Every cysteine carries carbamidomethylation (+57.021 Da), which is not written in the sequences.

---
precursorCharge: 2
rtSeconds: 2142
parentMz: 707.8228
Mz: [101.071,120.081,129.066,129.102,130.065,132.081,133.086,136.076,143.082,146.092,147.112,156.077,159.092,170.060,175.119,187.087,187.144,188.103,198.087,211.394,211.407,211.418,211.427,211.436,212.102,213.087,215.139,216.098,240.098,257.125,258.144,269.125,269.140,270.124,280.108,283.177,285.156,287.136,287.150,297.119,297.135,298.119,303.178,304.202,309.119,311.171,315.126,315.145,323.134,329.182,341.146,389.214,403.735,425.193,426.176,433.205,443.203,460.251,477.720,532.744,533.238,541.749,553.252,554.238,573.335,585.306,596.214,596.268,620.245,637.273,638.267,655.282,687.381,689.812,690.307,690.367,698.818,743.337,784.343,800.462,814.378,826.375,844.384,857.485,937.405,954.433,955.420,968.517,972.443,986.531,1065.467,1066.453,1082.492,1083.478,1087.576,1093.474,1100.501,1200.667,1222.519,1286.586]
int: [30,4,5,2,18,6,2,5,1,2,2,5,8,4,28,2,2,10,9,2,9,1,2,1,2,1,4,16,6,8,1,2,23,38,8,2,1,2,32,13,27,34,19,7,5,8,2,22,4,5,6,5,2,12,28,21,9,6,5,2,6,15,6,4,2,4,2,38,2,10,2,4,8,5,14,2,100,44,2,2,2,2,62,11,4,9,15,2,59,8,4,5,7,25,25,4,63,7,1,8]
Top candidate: QWQQTFYEER [99%]
Molecular formula: C64H87N17O20
Error: -0.2 ppm
Matched intensity: 65%
Source protein: Acetolactate synthase (ilvG, P73913)
Taxon: Synechocystis sp.
Assigned peaks: 101.071 is a1, 120.081 is F immonium, 136.076 is Y immonium, 159.092 is W immonium, 175.119 is y1, 257.125 is int. QQ, 287.136 is y2-NH3, 287.150 is a2, 297.135 is b2-H2O, 298.119 is b2-NH3, 315.145 is b2, 425.193 is b3-H2O, 426.176 is b3-NH3, 433.205 is y3, 443.203 is b3, 477.720 is y7-H2O^2, 541.749 is y8-H2O^2, 553.252 is b4-H2O, 554.238 is b4-NH3, 596.268 is y4, 655.282 is b5-NH3, 698.818 is p-H2O^2, 743.337 is y5, 826.375 is y6-H2O, 844.384 is y6, 954.433 is y7-H2O, 955.420 is y7-NH3, 972.443 is y7, 1082.492 is y8-H2O, 1083.478 is y8-NH3, 1093.474 is b8-H2O, 1100.501 is y8, 1222.519 is b9-H2O, 1286.586 is y9
Likely also present: NTITEGINLANQK, 2+, precursor 708.38. Ions: 147.112 is y1, 216.098 is b2, 329.182 is b3, 389.214 is y3, 460.251 is y4, 573.335 is y5, 687.381 is y6, 800.462 is y7, 857.485 is y8, 986.531 is y9, 1087.576 is y10

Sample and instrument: Taxonomy: Synechocystis sp. PCC 6803 substr. GT-I. The sample: strain: PCC 6803 substrain GT-I; material: cells; medium: BG-11; setting: turbidostat photobioreactor, artificial day-night light regime, 7% CO2. The sample was digested using trypsin. Spectra were acquired by HCD fragmentation; the instrument was Q Exactive HF.